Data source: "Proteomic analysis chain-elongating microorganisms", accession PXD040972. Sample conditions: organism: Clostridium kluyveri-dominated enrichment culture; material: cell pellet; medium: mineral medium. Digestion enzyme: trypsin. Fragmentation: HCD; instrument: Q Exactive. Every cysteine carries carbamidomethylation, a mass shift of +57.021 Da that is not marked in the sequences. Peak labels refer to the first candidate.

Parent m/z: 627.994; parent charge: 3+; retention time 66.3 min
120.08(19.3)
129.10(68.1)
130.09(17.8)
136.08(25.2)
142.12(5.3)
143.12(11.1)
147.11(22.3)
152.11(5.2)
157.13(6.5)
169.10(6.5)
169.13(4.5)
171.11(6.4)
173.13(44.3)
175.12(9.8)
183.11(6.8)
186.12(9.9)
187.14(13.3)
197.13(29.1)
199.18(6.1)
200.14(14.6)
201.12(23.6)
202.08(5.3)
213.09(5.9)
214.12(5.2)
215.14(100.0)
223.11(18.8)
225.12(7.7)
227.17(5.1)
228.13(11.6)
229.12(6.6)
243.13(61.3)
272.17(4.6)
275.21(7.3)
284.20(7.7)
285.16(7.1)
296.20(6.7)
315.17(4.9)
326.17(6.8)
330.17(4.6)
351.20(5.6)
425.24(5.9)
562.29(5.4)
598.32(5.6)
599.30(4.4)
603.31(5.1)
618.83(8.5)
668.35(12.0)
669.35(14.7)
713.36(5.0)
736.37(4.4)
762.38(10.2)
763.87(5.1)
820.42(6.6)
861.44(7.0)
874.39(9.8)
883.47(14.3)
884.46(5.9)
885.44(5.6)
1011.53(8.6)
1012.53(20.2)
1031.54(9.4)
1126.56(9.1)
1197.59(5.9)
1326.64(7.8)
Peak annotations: y1 (147.11), y2 (275.21), y6 (736.37), y8 (1011.53), y9 (1126.56), y10 (1197.59), y10++ (599.30), y11 (1326.64), y12++ (713.36), y13++ (763.87), y14++ (820.42), b2 (243.13), y1-H2O (129.10), y1-NH3 (130.09), b2-H2O (225.12), a2 (215.14), internal ADK (315.17), internal TVE (330.17), F immonium (120.08)
Peptide call: LEITVEADKFNESMKK (0.99)
Matched intensity: 44%; Bond coverage: 10 of 15; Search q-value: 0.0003